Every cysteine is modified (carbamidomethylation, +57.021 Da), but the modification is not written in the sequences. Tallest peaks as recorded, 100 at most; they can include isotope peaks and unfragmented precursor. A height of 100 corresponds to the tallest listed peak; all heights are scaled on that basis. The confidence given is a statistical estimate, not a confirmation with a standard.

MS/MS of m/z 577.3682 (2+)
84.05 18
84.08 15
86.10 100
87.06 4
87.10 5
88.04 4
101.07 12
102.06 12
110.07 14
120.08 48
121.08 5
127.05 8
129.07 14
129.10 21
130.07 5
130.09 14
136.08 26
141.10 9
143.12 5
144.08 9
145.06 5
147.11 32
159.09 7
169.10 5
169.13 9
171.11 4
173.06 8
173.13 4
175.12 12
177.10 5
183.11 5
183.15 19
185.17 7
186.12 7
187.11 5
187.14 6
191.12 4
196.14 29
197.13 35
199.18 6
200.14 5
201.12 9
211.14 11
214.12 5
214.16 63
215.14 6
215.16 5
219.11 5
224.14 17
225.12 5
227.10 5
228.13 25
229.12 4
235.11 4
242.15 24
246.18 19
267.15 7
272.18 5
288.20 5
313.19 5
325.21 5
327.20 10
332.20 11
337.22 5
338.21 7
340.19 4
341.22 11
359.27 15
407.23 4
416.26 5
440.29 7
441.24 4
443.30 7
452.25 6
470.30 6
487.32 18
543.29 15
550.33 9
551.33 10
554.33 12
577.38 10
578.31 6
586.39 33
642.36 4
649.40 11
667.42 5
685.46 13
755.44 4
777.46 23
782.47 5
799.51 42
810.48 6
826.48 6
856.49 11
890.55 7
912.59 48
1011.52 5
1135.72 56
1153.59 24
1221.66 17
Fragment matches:
* 147.11 = y1 +K
* 246.18 = y2 +V
* 359.27 = y3 +L
* 487.32 = y4 +Q
* 586.39 = y5 +V
* 685.46 = y6 +V
* 799.51 = y7 +N
* 912.59 = y8 +I
* 242.15 = b2 +QI
* 667.42 = b6
* 129.10 = y1-18
* 130.09 = y1-17
* 470.30 = y4-17
* 224.14 = b2-18
* 225.12 = b2-17
* 337.22 = b3-18
* 338.21 = b3-17
* 452.25 = b4-17
* 550.33 = b5-18
* 551.33 = b5-17
* 649.40 = b6-18
* 777.46 = b7-18
* 890.55 = b8-18
* 101.07 = a1
* 214.16 = a2
* 186.12 = internal NV-28
* 200.14 = internal IN-28
* 214.12 = internal NV
* 228.13 = internal IN
* 313.19 = internal NVV
* 327.20 = internal INV
* 341.22 = internal IIN
* 440.29 = internal IINV
* 441.24 = internal NVVQ
* 84.05 = imm. Q-17
* 84.08 = imm. K-17
* 86.10 = imm. L/I
* 87.06 = imm. N
* 87.10 = imm. L/I iso1
* 215.16 = a2 iso1
Proposed sequence: QIINVVQLVK
P(correct): 0.99
Other contenders: none
Modified residues: none
Cleavages seen: 8 of 9
Species: Sordaria macrospora
Order not shown by the fragments: Q1-I2

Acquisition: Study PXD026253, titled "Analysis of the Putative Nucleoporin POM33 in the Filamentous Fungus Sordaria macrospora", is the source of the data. The origin of the sample is Sordaria macrospora. The sample: material: mycelium; medium: biomalt maize medium (BMM), liquid; time: 3 days growth; extract: anti-TagRFP-T pulldown, in-gel tryptic digest. Enzyme: trypsin. Run on Q Exactive HF. Peaks come from MaxQuant's processed lists, in which most multiply charged fragments are given as 1+.